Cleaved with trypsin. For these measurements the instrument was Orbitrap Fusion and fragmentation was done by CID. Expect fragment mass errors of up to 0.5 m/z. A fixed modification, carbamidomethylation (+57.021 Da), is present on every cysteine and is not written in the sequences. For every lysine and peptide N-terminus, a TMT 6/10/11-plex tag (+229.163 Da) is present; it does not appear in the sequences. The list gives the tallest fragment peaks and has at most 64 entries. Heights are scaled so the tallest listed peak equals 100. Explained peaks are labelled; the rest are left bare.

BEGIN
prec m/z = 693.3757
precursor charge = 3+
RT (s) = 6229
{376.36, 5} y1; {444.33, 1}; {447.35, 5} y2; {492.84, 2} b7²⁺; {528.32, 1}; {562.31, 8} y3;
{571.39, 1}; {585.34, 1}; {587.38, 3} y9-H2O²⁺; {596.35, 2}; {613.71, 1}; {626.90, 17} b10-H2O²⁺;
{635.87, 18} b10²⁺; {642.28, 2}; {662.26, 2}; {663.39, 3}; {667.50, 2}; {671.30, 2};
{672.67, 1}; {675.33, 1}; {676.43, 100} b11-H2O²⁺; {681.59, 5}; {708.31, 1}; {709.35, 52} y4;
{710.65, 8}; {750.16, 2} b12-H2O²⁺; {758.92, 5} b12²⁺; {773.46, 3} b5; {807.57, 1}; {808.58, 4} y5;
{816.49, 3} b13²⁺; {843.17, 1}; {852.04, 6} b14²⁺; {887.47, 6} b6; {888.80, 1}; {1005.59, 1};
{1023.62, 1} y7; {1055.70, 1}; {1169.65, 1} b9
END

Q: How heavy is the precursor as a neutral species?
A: By the relation M = (m/z − 1.00728) × 3, M is 2077.105 Da.

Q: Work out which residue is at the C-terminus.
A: Lysine, i.e. K.

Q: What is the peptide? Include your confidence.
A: NQVAMNPANTVFDAK
ID confidence: very high

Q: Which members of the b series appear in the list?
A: b5, b6, b7, b9, b10, b12, b13 and b14.

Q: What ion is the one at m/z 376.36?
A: Identity of m/z 376.36: y1 - the last residue (K), charge 1+.

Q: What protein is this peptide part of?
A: Uncharacterized protein (PAPYR_829, A0ABQ8UW42), residues 741 to 755.

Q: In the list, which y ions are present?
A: y1, y2, y3, y4, y5 and y7.